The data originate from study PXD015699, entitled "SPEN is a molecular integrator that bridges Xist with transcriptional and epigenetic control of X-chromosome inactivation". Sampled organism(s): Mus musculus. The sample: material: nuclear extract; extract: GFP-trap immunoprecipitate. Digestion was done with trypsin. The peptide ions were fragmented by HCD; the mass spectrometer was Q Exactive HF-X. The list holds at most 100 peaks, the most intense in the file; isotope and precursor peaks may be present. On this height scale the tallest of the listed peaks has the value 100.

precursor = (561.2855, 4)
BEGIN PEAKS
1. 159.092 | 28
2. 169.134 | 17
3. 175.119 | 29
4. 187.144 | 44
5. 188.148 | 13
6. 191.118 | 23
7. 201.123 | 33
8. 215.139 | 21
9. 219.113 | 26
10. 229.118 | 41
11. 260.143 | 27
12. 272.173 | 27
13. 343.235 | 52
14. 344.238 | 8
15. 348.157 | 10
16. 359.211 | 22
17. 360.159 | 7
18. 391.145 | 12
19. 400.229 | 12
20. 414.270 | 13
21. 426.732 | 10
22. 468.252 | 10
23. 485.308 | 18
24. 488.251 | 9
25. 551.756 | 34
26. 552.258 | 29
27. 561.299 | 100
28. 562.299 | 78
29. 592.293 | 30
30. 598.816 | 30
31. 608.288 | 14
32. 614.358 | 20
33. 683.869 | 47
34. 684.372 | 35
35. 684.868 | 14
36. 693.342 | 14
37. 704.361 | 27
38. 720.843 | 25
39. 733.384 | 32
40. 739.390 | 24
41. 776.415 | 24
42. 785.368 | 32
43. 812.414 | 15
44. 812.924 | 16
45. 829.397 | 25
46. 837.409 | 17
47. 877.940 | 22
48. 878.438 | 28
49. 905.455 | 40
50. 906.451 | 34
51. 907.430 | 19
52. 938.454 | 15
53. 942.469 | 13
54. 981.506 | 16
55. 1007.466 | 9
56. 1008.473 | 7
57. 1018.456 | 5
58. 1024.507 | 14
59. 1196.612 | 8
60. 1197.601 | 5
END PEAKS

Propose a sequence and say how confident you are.
MKVEMEQGLSKETHEAAPVK (prob. 99%)

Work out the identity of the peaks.
260.143 is b2, 343.235 is y3, 344.238 is y3 M+1, 359.211 is b3, 360.159 is internal-VEM, 414.270 is y4, 426.732 is y8++, 485.308 is y5, 488.251 is b4, 598.816 is y11++, 614.358 is y6, 683.869 is y13++, 684.372 is y13++ M+1, 684.868 is y13++ M+2, 704.361 is y19+++, 739.390 is y14-NH3++, 812.414 is y15++, 877.940 is y16++, 878.438 is y16++ M+1, 942.469 is y17++, 981.506 is y9, 1196.612 is y11

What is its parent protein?
Hexokinase-2 (Hk2, O08528), residues 491 to 510.

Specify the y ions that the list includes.
y3, y4, y5, y6, y8, y9, y11, y13, y15, y16, y17 and y19.

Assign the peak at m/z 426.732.
The peak at m/z 426.732 is assigned to y8++, which represents the last 8 residues (THEAAPVK), charge 2+.

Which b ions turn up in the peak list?
b2, b3 and b4.